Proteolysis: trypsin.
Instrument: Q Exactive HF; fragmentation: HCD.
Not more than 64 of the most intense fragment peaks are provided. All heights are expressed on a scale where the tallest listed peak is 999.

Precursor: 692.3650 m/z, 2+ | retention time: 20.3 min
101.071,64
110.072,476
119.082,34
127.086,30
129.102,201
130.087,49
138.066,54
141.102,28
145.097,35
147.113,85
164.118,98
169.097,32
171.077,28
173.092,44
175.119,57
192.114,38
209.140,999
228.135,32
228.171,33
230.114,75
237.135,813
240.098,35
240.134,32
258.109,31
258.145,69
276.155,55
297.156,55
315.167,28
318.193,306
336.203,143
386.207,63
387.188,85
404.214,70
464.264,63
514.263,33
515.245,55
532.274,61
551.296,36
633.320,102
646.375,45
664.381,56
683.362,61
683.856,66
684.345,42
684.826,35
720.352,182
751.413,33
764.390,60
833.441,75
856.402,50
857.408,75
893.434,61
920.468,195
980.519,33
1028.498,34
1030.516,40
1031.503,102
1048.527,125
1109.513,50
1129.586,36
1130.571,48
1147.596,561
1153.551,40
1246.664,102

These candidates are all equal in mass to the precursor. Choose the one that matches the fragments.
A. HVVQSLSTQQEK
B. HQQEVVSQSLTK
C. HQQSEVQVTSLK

Option A. Matched b and y ion counts: 18 for A, 2 for B and 2 for C.

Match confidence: almost certain
Ions assigned:
147.113	y1
276.155	y2
404.214	y3
532.274	y4
633.320	y5
720.352	y6
833.441	y7
920.468	y8
1048.527	y9
1147.596	y10
1246.664	y11
237.135	b2
336.203	b3
464.264	b4
551.296	b5
664.381	b6
751.413	b7
980.519	b9
129.102	y1-H2O
130.087	y1-NH3
258.145	y2-H2O
386.207	y3-H2O
387.188	y3-NH3
514.263	y4-H2O
515.245	y4-NH3
1030.516	y9-H2O
1031.503	y9-NH3
1129.586	y10-H2O
1130.571	y10-NH3
318.193	b3-H2O
209.140	a2
683.362	precursor-H2O++
683.856	precursor-NH3++
228.135	internal-VQ
230.114	internal-TQ
240.098	internal-QE-H2O
258.109	internal-QE
297.156	internal-VQS-H2O
315.167	internal-VQS
101.071	immonium Q
110.072	immonium H